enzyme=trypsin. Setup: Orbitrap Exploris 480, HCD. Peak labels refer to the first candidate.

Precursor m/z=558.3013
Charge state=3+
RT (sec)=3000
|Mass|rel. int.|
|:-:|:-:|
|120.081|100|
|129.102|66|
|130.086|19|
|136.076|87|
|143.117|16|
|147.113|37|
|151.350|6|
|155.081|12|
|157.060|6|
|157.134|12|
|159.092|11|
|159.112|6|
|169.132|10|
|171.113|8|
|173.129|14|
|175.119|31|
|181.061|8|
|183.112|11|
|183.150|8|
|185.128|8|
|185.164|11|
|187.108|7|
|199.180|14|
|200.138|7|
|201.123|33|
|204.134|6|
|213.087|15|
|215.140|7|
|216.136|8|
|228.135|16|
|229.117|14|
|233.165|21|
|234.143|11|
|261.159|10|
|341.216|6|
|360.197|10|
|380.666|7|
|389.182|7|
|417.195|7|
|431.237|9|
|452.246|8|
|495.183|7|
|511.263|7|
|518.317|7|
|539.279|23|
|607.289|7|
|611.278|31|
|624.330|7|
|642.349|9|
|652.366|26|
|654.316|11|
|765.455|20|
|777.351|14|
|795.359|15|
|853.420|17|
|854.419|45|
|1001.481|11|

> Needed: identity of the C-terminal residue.
Lysine (K)

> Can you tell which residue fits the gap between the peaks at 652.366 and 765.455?
The residue mass of leucine or isoleucine (L/I) is 113.084, which matches the gap of 113.089.

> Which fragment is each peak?
147.113: y1
234.143: y2
452.246: y4
539.279: y5
652.366: y6
765.455: y7
611.278: b6
795.359: b8
129.102: y1-H2O
130.086: y1-NH3
216.136: y2-H2O
777.351: b8-H2O
169.132: a2
120.081: immonium F

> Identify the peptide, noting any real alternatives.
VPGNENPSILISFASK, confident

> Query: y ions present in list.
y1, y2, y4, y5, y6 and y7.

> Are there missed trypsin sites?
There are none.

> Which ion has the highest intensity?
What appears at m/z 120.081 is immonium F, namely the immonium ion of phenylalanine.

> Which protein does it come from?
Clathrin heavy chain 1 (CHC1, Q0WNJ6), residues 216 to 231; it is shared, with other genes numbering 3.